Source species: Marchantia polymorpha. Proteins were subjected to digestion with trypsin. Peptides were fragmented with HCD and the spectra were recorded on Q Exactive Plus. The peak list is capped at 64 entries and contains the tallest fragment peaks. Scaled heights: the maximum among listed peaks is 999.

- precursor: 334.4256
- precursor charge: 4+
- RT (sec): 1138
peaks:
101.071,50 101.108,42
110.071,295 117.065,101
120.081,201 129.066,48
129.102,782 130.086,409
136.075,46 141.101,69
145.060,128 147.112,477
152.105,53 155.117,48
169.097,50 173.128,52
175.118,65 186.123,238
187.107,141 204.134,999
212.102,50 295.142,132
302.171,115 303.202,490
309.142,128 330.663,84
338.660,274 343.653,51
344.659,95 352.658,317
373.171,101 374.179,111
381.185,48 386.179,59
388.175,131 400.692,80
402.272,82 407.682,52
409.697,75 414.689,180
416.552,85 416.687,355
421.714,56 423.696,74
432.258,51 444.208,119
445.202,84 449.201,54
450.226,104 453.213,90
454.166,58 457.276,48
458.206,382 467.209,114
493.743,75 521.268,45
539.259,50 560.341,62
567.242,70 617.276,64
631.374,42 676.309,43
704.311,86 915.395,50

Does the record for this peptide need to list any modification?
Modified: yes (cyclisation to pyroglutamate on the N-terminus).

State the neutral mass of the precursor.
1333.673 Da, i.e. (m/z − 1.00728) × 4.

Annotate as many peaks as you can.
147.112 → y1+
204.134 → y2+
303.202 → y3+
152.105 → y3++
560.341 → y5+
617.276 → b5+
309.142 → b5++
704.311 → b6+
352.658 → b6++
388.175 → b7++
129.102 → y1-H2O+
130.086 → y1-NH3+
186.123 → y2-H2O+
187.107 → y2-NH3+
343.653 → b6-H2O++
676.309 → a6+
101.071 → Imm-Q
101.108 → Imm-K
120.081 → Imm-F

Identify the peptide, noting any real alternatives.
(-17.03)-QFDSRSARTVGK
Certainty: very high, 99%